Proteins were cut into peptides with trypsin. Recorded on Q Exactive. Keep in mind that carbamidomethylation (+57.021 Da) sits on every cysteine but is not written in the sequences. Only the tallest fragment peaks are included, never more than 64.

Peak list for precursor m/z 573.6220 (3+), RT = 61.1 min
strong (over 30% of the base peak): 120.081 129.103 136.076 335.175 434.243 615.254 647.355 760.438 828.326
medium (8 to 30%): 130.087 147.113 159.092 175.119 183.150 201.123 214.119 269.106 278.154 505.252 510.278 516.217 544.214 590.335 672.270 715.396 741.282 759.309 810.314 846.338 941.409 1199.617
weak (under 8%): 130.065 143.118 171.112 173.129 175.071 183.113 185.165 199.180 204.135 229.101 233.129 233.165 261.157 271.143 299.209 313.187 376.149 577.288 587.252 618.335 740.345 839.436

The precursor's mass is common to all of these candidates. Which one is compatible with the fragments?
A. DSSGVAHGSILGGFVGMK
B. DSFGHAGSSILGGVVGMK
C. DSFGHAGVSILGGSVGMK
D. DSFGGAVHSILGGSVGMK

DSFGHAGSSILGGVVGMK (B). Ion types: b and y; matched: 5 for A, 12 for B, 7 for C and 4 for D.

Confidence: 0.99
Identified fragments: 120.081 (immonium F), 129.103 (y_1-H2O), 130.087 (y_1-NH3), 143.118 (internal-LG-CO), 147.113 (y_1), 171.112 (internal-LG), 173.129 (internal-SI-CO), 175.071 (a_2), 183.113 (internal-SI-H2O), 201.123 (internal-SI), 214.119 (internal-GGV), 278.154 (y_2), 313.187 (internal-GGVV), 335.175 (y_3), 434.243 (y_4), 516.217 (a_5), 544.214 (b_5), 590.335 (y_6), 615.254 (b_6), 647.355 (y_7), 672.270 (b_7), 759.309 (b_8), 760.438 (y_8), 828.326 (b_9-H2O), 846.338 (b_9), 941.409 (b_10-H2O)